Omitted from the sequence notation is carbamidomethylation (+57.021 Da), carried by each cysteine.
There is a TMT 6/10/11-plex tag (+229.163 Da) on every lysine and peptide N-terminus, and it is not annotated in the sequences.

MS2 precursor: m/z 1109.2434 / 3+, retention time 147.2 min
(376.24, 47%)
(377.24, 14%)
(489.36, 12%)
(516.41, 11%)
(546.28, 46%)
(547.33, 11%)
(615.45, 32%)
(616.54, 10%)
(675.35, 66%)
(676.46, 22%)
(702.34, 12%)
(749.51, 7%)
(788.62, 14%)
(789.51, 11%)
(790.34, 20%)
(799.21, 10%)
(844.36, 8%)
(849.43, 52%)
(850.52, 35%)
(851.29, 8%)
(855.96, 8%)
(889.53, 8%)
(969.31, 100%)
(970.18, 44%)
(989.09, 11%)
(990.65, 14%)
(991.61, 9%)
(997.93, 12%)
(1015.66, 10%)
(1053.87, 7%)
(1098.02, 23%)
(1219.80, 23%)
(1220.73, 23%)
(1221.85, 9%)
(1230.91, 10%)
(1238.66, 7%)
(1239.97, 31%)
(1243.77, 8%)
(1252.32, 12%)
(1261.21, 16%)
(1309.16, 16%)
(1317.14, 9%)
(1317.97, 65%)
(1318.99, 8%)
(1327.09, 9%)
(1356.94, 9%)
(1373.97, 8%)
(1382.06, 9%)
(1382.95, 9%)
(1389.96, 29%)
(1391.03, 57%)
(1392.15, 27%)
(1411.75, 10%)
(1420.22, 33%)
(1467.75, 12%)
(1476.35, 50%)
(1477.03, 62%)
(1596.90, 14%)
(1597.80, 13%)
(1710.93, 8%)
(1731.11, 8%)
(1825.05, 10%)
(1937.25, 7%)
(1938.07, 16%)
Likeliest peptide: SGAAVSM(+15.99)PGM(+15.99)MDTVLNLGLNDTTIEGLK
Probability: 45%
Not ruled out: SGAAVSM(+15.99)PGMM(+15.99)DTVLNLGLNDTTIEGLK (confidence 45%)
Too few site-determining ions to place the modification firmly.
From protein: Pyruvate, phosphate dikinase (PPDK, A0SNX6)
Organism: Paratrimastix pyriformis
Neutral mass: 3324.708 Da
Fragment annotation, taking the likeliest candidate:
969.31	b(17)++
675.35	y(4)+
1477.03	y(26)++
1391.03	b(25)++
849.43	b(7)+
376.24	y(1)+
546.28	y(3)+
850.52	b(7)+ M+1
615.45	b(5)+
1389.96	y(11)+
1219.80	y(9)+
676.46	y(4)+ M+1
377.24	y(1)+ M+1
788.62	y(5)+
1596.90	b(14)+
990.65	y(7)+
1597.80	b(14)+ M+1
489.36	y(2)+
997.93	b(18)++
702.34	b(6)+
547.33	y(3)+ M+1
516.41	b(4)+
799.21	b(14)++
616.54	b(5)+ M+1
1317.14	b(24)-H2O++
991.61	y(7)+ M+1
889.53	y(6)+
749.51	b(13)++
1053.87	b(19)++

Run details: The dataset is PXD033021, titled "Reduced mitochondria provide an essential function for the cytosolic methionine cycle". This sample is of Paratrimastix pyriformis origin. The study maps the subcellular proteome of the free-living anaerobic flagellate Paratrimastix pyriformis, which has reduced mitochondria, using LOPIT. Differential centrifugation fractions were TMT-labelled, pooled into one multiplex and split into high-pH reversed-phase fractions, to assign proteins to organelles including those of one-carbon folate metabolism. Recorded for this sample: material: cells; tmt channels: differential centrifugation subcellular fractions (LOPIT). The digestion used trypsin. For these measurements the instrument was Orbitrap Fusion and fragmentation was done by CID. MS2 resolution: low (0.5 m/z tolerance).